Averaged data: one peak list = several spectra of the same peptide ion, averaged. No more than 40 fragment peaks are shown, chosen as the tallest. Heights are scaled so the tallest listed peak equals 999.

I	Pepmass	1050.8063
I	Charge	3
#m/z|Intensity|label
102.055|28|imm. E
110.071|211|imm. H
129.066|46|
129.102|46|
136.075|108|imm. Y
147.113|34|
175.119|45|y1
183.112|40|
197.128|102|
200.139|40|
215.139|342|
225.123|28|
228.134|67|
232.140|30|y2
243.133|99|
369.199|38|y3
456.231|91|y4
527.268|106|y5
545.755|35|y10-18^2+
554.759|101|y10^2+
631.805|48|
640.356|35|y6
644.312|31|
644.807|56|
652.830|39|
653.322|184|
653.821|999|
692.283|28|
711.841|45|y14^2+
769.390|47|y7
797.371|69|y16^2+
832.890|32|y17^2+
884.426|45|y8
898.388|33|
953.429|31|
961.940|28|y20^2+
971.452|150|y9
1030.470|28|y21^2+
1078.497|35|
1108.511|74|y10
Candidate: ILNTDSM[Oxidation]HYHGSNAGNGGTVHSDEIASHGR (0.95)
PTMs: oxidation on M7 | Elemental formula: C128H196N44O48S | Calculated monoisotopic mass: 3149.3969 Da | Bond coverage: 15 of 29 | Protein: 1,4-alpha-glucan branching enzyme GlgB (glgB, P07762) | Position in protein: 678-707 | Species: Escherichia coli

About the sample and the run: Taxon: Escherichia coli. Peptide fragmentation: HCD.